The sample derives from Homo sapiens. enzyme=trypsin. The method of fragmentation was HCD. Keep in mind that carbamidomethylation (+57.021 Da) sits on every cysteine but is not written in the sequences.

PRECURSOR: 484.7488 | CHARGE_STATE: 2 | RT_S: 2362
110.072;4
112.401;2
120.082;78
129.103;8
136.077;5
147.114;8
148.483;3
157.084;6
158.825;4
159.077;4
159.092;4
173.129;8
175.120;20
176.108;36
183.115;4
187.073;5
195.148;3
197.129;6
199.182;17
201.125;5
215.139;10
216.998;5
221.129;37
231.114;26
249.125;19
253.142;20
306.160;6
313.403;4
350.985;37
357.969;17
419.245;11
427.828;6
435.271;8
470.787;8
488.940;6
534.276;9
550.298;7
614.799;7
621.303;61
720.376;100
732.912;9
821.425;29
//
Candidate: FTVSDLMR
Assignment confidence: 99%
Also possible: none
Molecular formula: C42H69N11O13S
Explained intensity: 61%
Backbone bonds with an ion: 7 of 7
Species: Homo sapiens
Order not shown by the fragments: none
Peak assignments:
- y1, 175.120
- y2, 306.160
- y3, 419.245
- y4, 534.276
- y5, 621.303
- y6, 720.376
- y7, 821.425
- b2, 249.125
- b2-H2O, 231.114
- a2, 221.129
- int(TV-CO), 173.129
- int(TV-H2O), 183.115
- int(TV), 201.125
- imm. F, 120.082